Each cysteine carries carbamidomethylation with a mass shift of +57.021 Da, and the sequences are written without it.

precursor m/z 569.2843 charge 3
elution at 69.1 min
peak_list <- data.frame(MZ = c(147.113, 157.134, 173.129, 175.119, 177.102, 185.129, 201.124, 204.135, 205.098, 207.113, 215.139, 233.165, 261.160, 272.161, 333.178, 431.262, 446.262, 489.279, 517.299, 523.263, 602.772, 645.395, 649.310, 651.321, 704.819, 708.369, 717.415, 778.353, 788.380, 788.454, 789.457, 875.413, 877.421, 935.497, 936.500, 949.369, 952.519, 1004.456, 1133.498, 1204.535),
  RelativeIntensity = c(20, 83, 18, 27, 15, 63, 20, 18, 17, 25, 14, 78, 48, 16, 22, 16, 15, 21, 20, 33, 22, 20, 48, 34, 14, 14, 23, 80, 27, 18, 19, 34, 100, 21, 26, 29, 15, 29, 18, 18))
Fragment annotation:
y1 +R 175.12
y4 +GQY 523.26
y5 +Q 651.32
y6 +H 788.38
y7 +S 875.41
y8 +E 1004.46
y9 +E 1133.50
y10 +A 1204.54
y10++ 602.77
y12++ +GF 704.82
b2 +LA 185.13
a2 157.13
Top hit: LALGFAEESHQGQYR [almost certain]
Mods: none; Molecular formula: C75H112N22O24; Monoisotopic mass: 1704.8220 Da; Share of listed intensity explained: 34%; Backbone bonds with an ion: 10 of 14; Source protein: RelA/SpoT family protein (relA, D5RBD6); Precursor neutral mass: 1704.831 Da

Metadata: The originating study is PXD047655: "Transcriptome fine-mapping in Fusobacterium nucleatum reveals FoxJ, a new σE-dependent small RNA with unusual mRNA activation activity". Material from Fusobacterium nucleatum subsp. nucleatum ATCC 23726 was analysed. Experimental condition: strain: ATCC 23726; material: cells; genome: NZ_CP028109.1. For digestion, trypsin was used. Instrument = Orbitrap Fusion; fragmentation = HCD.